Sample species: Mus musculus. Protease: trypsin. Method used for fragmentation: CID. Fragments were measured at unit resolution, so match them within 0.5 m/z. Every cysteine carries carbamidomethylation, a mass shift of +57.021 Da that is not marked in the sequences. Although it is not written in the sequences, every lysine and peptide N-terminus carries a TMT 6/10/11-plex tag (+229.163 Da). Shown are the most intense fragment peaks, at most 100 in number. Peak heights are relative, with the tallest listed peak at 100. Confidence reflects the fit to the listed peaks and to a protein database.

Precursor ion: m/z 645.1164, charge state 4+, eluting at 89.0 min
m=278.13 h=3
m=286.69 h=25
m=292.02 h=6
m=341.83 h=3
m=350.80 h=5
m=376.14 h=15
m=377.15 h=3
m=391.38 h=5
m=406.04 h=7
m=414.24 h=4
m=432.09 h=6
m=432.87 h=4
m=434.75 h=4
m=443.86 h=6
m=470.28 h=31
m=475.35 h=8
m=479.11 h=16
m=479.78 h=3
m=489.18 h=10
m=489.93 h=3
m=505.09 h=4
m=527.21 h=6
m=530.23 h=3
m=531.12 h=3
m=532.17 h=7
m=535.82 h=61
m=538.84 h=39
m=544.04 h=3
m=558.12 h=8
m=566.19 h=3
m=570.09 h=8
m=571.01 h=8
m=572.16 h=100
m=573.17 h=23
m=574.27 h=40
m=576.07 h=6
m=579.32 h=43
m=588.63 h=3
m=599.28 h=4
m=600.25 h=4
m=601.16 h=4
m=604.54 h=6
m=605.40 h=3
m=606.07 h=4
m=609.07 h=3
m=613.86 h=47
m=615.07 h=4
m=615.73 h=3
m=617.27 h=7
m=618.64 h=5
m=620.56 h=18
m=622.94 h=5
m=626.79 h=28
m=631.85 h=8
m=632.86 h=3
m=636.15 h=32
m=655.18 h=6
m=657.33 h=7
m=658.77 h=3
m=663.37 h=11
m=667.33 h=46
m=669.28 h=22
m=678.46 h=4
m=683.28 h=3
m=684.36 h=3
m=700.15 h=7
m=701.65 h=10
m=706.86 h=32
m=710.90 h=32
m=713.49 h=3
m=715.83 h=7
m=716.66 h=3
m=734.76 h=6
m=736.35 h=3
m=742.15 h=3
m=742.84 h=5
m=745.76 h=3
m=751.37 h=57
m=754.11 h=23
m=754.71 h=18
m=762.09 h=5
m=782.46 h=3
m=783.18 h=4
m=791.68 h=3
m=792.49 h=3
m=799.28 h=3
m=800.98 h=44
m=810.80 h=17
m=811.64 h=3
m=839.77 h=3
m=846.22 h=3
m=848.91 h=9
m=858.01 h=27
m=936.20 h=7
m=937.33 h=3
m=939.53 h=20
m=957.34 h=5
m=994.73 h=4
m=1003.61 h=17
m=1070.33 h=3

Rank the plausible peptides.
AIIQSGSALSSWAVNYQPVK, probability 0.99

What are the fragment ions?
286.69: y3++; 376.14: y1; 377.15: y1 isotope; 414.24: b2; 475.35: y2; 489.18: y6++; 538.84: y7++; 572.16: y3; 573.17: y3 isotope; 574.27: y8++; 579.32: b10++; 613.86: b11-H2O++; 667.33: y9++; 706.86: b12-H2O++; 710.90: y10++; 751.37: b13++; 754.71: y11++; 800.98: b14++; 810.80: y12++; 848.91: b15-H2O++; 858.01: b15++; 939.53: b16++ or b8-H2O; 1003.61: b17++